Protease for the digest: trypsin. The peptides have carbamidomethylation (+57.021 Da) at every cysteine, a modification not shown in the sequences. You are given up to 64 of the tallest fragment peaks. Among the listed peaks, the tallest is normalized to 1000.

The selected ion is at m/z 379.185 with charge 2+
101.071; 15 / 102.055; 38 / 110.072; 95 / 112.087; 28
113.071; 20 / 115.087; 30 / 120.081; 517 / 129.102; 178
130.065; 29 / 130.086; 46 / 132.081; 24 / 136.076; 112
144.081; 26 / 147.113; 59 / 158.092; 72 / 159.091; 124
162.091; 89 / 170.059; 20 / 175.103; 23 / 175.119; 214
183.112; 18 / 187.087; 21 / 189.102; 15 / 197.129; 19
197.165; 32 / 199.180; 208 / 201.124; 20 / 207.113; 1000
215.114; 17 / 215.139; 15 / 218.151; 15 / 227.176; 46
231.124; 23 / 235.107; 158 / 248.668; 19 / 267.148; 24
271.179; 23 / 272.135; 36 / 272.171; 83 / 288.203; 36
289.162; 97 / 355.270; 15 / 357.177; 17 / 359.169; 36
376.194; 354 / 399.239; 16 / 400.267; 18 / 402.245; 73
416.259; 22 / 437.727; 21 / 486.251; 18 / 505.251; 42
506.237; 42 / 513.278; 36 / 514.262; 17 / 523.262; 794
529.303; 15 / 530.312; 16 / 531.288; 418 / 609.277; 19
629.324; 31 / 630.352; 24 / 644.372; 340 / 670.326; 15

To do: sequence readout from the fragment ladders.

In neutral form, the 2+ precursor at m/z 379.185 has a mass of 756.355 Da.

y series | from C-terminus | start H2O + H+ (19.018):
y1 175.119: +156.101 = R
y ion 289.162: +114.043 = possibly N, or G + G
y ion 376.194: +87.032 = S
y ion 523.262: +147.068 = F
y ion 670.326: +147.064 = F
Spacing between the final y ion and MH+: 87.04 = S

What the steps support is SFFS[114.043 Da]R; they leave the rest open.

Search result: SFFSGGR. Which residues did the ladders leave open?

114.043 Da is GG, whose residues add up to 114.043.
Whole peptide: calculated 756.355 Da, measured 756.355.

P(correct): 0.99
Fragment annotation: 112.087: R-NH3 immonium; 120.081: F immonium; 158.092: y(1)-NH3; 175.119: y(1); 207.113: a(2); 215.114: y(2)-NH3; 235.107: b(2); 272.135: y(3)-NH3; 289.162: y(3); 359.169: y(4)-NH3; 376.194: y(4); 505.251: y(5)-H2O; 506.237: y(5)-NH3; 523.262: y(5); 670.326: y(6)